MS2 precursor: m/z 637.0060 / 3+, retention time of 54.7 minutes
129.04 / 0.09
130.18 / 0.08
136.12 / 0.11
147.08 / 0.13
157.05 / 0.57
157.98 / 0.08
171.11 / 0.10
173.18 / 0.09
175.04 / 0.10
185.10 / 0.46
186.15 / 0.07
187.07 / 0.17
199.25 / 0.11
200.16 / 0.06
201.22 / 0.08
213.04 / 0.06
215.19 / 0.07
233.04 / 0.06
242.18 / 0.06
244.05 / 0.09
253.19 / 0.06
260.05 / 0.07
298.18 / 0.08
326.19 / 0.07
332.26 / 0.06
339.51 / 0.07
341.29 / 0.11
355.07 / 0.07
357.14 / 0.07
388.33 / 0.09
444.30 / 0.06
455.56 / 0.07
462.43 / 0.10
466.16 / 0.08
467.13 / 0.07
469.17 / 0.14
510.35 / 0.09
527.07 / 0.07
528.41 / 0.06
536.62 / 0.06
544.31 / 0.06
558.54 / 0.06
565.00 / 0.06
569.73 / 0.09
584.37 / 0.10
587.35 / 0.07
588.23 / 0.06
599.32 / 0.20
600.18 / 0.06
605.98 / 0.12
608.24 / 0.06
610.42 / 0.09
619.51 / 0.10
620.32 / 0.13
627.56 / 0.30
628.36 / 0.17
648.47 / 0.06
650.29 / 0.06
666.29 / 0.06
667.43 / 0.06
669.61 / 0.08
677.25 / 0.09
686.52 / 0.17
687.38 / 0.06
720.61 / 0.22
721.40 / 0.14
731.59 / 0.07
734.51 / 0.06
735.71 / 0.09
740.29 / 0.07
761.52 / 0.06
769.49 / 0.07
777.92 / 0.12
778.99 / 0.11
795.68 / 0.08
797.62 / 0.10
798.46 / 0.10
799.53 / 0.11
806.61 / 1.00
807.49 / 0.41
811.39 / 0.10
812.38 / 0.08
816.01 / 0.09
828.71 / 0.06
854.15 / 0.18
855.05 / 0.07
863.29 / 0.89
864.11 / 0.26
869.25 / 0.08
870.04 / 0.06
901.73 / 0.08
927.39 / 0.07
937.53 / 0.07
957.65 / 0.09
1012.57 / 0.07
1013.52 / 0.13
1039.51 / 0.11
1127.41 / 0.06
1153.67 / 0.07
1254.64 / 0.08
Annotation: 129.04 -> y1-H2O | 147.08 -> y1 | 157.05 -> a2 | 185.10 -> b2 | 242.18 -> y2-H2O | 298.18 -> b3 | 357.14 -> y3-NH3 | 469.17 -> y9++ | 599.32 -> y6 | 600.18 -> y6 isotope | 627.56 -> y12++ | 677.25 -> y13++ | 720.61 -> y14++ | 777.92 -> y15++ | 799.53 -> y8 | 806.61 -> y16++ | 863.29 -> y17++
Best hit: ALLGDSVTTDHISPAGNIK, probability 0.99
Formula: C82H137N23O29 | Mass error: +0.5 ppm | Intensity explained: 38% | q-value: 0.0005 | Stretches of unproven order: A1-L2, T8-D10, I12-S13, P14-I18

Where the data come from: Enzyme: trypsin. MS2 spectra: HCD, acquired on Orbitrap Fusion. Low-resolution MS/MS; allow 0.5 m/z on fragment masses.